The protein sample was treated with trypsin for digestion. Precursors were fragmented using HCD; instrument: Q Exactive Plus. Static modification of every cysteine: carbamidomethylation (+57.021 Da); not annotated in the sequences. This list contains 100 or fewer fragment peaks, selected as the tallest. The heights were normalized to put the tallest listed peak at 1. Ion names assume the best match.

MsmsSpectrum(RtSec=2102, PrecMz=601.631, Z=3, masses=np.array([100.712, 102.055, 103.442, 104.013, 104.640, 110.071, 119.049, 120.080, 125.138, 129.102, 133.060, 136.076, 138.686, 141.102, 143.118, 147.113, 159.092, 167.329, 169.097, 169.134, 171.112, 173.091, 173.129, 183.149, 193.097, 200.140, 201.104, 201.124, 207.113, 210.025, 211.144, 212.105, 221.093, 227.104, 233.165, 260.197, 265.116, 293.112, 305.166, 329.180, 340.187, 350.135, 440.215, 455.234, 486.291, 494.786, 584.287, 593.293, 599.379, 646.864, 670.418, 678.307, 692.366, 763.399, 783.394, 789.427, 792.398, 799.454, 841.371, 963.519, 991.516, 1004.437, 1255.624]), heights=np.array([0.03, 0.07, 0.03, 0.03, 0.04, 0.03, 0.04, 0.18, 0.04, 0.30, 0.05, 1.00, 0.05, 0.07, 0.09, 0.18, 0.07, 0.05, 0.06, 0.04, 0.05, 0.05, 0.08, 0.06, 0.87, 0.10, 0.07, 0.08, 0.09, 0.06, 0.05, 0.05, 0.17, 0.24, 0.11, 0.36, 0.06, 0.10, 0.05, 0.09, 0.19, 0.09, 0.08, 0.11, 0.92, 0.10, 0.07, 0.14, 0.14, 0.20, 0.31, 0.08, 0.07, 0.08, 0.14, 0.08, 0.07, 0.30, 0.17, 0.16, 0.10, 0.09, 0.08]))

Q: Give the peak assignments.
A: immonium E (102.055) | y_1-H2O (129.102) | immonium Y (136.076) | y_1 (147.113) | internal-LP-CO (183.149) | a_2 (193.097) | internal-AK (200.140) | internal-LP (211.144) | b_2 (221.093) | internal-PE (227.104) | y_2 (260.197) | internal-YE-CO (265.116) | internal-YE (293.112) | internal-EAK (329.180) | internal-LPE (340.187) | b_3 (350.135) | y_4 (486.291) | y_5 (599.379) | y_6 (670.418) | b_6 (678.307) | y_13-NH3++ (783.394) | y_7 (799.454) | b_7 (841.371) | b_8 (1004.437)

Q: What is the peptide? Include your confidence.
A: GYEAKEYYEALPELK, 99%

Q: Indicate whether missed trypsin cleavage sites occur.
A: Number missed: 1, directly after K5.

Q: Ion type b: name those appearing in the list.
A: b2, b3, b6, b7 and b8.

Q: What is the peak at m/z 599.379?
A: At m/z 599.379: y_5, corresponding to the last 5 residues (LPELK), charge 1+.